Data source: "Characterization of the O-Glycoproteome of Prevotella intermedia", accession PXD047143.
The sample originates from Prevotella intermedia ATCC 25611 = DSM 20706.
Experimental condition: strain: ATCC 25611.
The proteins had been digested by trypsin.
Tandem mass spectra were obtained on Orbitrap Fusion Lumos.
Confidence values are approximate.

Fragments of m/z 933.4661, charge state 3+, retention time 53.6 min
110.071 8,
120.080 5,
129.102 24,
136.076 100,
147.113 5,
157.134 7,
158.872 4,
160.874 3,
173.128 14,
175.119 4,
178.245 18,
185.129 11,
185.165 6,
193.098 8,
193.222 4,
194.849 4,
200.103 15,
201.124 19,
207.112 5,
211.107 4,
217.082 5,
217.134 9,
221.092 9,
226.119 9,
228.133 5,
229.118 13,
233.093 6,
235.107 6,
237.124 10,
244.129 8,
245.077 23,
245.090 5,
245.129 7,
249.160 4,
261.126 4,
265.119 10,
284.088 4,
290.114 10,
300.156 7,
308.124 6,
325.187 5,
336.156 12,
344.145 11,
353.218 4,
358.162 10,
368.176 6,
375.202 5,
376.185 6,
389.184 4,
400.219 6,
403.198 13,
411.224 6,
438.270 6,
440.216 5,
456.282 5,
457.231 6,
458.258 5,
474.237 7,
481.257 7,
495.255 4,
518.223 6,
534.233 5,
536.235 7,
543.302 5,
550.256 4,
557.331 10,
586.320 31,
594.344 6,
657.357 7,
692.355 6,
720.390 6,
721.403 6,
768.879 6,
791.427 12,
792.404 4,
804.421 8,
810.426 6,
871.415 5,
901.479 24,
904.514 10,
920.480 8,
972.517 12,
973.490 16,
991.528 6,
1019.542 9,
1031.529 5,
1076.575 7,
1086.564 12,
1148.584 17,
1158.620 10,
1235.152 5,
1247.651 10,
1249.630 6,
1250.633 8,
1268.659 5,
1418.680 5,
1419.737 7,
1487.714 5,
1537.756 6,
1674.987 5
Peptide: MVHILSEYLYLEDGYAPFAPLNDK
Conf.: 0.99
Mods: none | Precursor mass error: +3.3 ppm | Bond coverage: 14 of 23 | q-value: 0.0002 | Order taken from the database: M1-H3, S6-E7, L11-Y15, P20-L21, N22-D23
Peaks accounted for: imm(H) 110.071 | imm(F) 120.080 | y1-H2O 129.102 | imm(Y) 136.076 | y1 147.113 | y2-H2O 244.129 | int(PLN) 325.187 | int(LED) 358.162 | b3 368.176 | y3 376.185 | int(GYAP) 389.184 | int(YLY) 440.216 | b4 481.257 | y5 586.320 | b5 594.344 | y6 657.357 | b7-H2O 792.404 | y7 804.421 | b7 810.426 | y8 901.479 | y9 972.517 | b8 973.490 | b9 1086.564 | b10 1249.630 | b10 isotope 1250.633